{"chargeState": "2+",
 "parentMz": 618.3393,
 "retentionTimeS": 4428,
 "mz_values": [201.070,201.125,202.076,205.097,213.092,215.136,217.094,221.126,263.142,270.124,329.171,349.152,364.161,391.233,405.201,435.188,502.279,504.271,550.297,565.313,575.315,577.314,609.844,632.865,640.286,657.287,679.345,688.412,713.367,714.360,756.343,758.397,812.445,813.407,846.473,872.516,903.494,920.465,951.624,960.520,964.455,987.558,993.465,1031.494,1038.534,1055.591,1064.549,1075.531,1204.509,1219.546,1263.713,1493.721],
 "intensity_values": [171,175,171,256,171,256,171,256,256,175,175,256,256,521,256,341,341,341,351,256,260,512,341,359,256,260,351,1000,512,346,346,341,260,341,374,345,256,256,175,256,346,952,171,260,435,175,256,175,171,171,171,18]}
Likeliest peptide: TFDALLADLTR
Conf.: 90%
Modifications: none; Elemental formula: C55H90N14O18; Mass error: +6.7 ppm; Residues whose order the peaks leave open: T1-F2, D8-L9, T10-R11
Peaks accounted for:
a2	221.126
b4	435.188
y4	504.271
y5	575.315
y6	688.412
y8	872.516
b9	960.520
y9	987.558

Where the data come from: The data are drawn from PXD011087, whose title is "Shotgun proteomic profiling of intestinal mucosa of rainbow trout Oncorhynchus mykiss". Taxon: Oncorhynchus mykiss. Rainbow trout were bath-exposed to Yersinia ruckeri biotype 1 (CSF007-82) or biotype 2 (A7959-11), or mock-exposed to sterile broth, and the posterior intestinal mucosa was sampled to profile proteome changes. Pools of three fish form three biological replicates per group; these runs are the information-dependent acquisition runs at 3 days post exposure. Conditions of this sample: material: posterior intestinal mucosa; treatment: mock exposure (sterile tryptic soya broth); time: 3 days post exposure; extract: FASP tryptic digest. The digesting enzyme was trypsin. Note that the instrument was TripleTOF 5600.